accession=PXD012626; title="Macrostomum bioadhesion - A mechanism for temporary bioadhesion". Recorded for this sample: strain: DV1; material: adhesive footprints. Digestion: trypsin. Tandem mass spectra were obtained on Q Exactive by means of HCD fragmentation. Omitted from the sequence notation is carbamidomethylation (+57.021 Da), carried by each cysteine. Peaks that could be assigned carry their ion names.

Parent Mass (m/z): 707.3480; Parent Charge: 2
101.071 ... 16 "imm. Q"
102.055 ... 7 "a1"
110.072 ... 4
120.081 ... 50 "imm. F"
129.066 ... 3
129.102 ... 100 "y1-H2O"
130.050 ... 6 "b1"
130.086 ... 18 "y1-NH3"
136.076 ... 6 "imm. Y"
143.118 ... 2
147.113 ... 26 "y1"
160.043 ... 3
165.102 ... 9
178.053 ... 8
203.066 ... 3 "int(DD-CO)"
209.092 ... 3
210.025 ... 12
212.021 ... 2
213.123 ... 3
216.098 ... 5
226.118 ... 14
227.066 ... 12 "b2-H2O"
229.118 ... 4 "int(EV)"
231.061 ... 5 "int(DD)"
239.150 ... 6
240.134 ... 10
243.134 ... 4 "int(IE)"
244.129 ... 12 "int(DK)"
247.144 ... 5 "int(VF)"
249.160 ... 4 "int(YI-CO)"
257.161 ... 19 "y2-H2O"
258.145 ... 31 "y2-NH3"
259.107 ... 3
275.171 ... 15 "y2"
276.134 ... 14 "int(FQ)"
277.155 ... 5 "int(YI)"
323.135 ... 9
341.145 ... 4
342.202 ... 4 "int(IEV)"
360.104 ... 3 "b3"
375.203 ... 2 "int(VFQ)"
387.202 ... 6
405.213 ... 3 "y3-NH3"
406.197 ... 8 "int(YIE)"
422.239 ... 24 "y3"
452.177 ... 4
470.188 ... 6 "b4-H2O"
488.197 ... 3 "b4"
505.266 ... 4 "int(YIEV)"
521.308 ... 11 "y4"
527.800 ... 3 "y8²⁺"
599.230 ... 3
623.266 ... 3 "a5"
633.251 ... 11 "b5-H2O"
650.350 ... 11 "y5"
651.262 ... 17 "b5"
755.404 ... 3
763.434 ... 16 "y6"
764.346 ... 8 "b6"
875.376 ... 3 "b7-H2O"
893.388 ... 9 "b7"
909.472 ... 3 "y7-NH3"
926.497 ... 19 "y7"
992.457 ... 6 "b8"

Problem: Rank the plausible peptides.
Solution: [Acetyl]-SDDKYIEVFQK
Probability: 0.99
Lower-ranked matches: -

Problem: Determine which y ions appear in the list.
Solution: y1, y2, y3, y4, y5, y6, y7 and y8.

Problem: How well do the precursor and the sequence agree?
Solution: -0.6 ppm, based on a calculated m/z of 707.3485.

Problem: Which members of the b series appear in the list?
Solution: b1, b3, b4, b5, b6, b7 and b8.